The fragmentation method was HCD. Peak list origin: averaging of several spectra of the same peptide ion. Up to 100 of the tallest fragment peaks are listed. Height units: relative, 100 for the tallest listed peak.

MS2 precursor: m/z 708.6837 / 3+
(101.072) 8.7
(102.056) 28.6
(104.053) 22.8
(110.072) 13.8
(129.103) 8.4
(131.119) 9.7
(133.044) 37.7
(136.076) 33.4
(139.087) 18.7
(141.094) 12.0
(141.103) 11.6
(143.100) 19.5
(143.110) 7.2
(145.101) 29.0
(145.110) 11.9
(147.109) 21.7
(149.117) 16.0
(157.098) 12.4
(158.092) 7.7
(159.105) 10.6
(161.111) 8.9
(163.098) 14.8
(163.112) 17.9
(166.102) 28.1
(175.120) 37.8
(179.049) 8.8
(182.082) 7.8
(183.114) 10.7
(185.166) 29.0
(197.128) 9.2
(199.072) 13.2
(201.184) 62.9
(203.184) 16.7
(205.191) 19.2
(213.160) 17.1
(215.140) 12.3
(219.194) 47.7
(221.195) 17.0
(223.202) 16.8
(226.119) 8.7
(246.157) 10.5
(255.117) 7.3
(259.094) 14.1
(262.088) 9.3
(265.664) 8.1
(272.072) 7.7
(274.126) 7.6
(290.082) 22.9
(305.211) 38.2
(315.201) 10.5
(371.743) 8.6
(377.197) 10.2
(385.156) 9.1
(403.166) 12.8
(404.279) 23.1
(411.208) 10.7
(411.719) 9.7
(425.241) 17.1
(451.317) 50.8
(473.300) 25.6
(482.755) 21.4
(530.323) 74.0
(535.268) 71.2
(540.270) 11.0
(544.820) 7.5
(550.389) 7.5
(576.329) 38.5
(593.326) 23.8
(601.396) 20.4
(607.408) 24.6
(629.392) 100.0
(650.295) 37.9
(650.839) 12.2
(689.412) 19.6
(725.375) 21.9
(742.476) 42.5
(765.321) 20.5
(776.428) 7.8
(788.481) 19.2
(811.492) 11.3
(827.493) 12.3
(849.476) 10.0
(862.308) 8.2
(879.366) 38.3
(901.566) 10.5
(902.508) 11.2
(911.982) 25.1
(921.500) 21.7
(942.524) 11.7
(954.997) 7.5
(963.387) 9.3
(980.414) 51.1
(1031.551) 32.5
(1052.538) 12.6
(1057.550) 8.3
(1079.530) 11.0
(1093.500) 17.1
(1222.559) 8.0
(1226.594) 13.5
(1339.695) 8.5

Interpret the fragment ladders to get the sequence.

With m/z 708.6837 and charge 3+, the precursor has a neutral mass of 2123.029 Da.

Take water plus a proton (19.018) as the start and read the y series from the C-terminus:
y1 175.120: +156.102 = R
y2 246.157: +71.037 = A
y3 377.197: +131.040 = M
y5 535.268: +158.071 = possibly A + S, or G + T (order not shown)
y6 650.295: +115.027 = D
y7 765.321: +115.026 = D
y8 879.366: +114.045 = N
y9 980.414: +101.048 = T
y10 1093.500: +113.086 = L/I
What remains between the final y ion and the whole peptide (MH+)? 1030.54 = an unassigned stretch

b series, N-terminal residue first, counted from a proton (1.007):
b2 473.300: +472.293 = possibly A + P, after taking off the terminal +304.21 (order not shown)
b3 530.323: +57.023 = G
b4 629.392: +99.069 = V
b5 742.476: +113.084 = L/I
b(n) 902.508: +160.032 = possibly C + G (order not shown)
b(n) 1031.551: +129.043 = E

Sequence with mass gaps: [472.293 Da]GVL[160.032 Da]ELTNDD[158.071 Da]MAR. Any L could be I.

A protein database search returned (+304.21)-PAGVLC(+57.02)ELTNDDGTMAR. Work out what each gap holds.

472.293: (+304.21)-PA, 472.295 by calculation
160.032: C(+57.02), 160.031 by calculation
158.071: GT, 158.069 by calculation
Total: 2123.029 Da calculated, 2123.029 Da from the precursor.

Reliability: 0.99
Fragment assignments: 629.392 = b4 | 530.323 = b3 | 535.268 = y5 | 980.414 = y9 | 742.476 = b5 | 879.366 = y8 | 305.211 = intact tag | 650.295 = y6 | 175.120 = y1 | 133.044 = imm C(cam) | 1031.551 = b7 | 102.056 = imm E | 473.300 = b2 | 104.053 = imm M | 765.321 = y7 | 601.396 = a4 | 1093.500 = y10 | 403.166 = LC(+57.02)E internal | 902.508 = b6 | 246.157 = y2 | 377.197 = y3 | 963.387 = y9-NH3 | 385.156 = LC(+57.02)E-H2O internal | 158.092 = y1-NH3